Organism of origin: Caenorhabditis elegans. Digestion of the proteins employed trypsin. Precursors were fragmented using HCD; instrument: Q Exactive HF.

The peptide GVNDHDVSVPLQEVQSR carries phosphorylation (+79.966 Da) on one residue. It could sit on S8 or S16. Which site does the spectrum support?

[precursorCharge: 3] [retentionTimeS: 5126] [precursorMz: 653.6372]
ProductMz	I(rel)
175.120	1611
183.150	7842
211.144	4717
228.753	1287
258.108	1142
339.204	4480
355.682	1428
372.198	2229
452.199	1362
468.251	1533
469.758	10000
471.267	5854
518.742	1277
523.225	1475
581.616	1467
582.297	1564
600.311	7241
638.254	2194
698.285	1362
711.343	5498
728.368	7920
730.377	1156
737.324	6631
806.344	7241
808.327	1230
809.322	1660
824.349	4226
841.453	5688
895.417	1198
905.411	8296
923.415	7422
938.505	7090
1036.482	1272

Site assignment: S16 (GVNDHDVSVPLQEVQS(+79.97)R). Agreement with y(5) at 698.285, b(8) at 824.349 and b(9) at 923.415 is found for S16 but not for S8.

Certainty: 99%
Assigned peaks: 469.758 is y(8)-H3PO4^2; 905.411 is b(9)-H2O; 728.368 is y(6)-H3PO4; 183.150 is internal PL-CO; 923.415 is b(9); 600.311 is y(5)-H3PO4; 806.344 is b(8)-H2O; 938.505 is y(8)-H3PO4; 737.324 is b(7); 471.267 is y(4)-H3PO4; 841.453 is y(7)-H3PO4; 211.144 is internal PL; 339.204 is internal PLQ; 824.349 is b(8); 372.198 is y(3)-H3PO4; 638.254 is b(6); 809.322 is y(6)-NH3; 175.120 is y(1); 523.225 is b(5); 698.285 is y(5); 518.742 is y(8)^2; 1036.482 is y(8); 808.327 is y(6)-H2O; 258.108 is internal QE